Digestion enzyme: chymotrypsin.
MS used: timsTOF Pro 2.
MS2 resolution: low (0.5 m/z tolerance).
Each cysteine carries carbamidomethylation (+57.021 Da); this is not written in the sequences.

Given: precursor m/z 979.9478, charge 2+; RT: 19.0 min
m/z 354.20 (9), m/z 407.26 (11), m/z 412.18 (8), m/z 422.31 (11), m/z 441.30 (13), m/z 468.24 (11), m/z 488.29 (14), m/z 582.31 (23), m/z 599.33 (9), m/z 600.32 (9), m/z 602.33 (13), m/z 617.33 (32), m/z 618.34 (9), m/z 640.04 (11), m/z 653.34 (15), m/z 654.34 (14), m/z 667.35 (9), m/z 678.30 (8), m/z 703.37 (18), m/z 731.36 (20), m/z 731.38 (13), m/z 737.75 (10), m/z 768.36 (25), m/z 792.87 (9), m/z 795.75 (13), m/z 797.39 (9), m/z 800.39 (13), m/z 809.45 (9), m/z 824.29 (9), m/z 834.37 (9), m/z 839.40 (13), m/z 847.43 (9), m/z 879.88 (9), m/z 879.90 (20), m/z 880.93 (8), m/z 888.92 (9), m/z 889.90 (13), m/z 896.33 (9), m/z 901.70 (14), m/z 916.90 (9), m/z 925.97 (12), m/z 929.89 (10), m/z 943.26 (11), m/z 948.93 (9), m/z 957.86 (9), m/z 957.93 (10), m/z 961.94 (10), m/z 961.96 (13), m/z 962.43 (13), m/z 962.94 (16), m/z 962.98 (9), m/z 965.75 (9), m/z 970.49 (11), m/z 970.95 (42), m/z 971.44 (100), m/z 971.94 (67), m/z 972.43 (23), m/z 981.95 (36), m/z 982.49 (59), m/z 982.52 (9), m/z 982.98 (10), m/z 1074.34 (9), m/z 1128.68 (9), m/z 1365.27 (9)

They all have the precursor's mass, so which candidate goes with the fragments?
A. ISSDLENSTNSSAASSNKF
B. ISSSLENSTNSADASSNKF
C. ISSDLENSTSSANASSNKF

Answer: B

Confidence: 99%
Peak labels: 488.29 b5+ | 582.31 y5+ | 599.33 b6-H2O+ | 617.33 b6+ | 618.34 b6+ M+1 | 653.34 y6+ | 703.37 a7+ | 731.36 b7+ | 768.36 y7+ | 792.87 y15++ | 800.39 b8-H2O+ | 839.40 y8+ | 879.90 y17++ | 971.44 p-H2O++